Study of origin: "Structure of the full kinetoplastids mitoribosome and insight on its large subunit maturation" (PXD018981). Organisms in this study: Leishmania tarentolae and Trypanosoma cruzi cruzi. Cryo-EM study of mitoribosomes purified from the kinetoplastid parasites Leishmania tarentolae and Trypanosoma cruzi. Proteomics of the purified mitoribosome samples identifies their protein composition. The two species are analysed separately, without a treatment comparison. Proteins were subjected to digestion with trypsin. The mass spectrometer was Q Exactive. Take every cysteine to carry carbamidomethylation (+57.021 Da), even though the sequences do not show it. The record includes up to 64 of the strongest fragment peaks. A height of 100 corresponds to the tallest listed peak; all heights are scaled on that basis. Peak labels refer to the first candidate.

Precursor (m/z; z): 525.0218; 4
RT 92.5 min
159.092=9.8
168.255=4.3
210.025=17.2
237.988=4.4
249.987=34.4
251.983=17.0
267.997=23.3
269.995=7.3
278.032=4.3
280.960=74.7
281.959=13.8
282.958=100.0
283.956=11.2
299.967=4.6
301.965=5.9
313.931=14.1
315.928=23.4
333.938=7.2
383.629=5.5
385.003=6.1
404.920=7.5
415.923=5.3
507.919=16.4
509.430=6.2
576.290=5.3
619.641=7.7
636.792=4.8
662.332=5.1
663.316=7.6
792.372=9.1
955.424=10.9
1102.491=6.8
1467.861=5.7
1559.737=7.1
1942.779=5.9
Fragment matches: imm. W (159.092), y4 (576.290), y5 (663.316), y6 (792.372), y7 (955.424), y8 (1102.491)
Best match: IQSRPVKWFYESHYTR, fairly high, 90%
Molecular formula: C98H141N27O25 | Mass error: -0.5 ppm | Matched intensity: 10% | Bond coverage: 5 of 15 | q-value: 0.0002 | Neutral mass: 2096.058 Da | Stretches of unproven order: I1-W8, H13-R16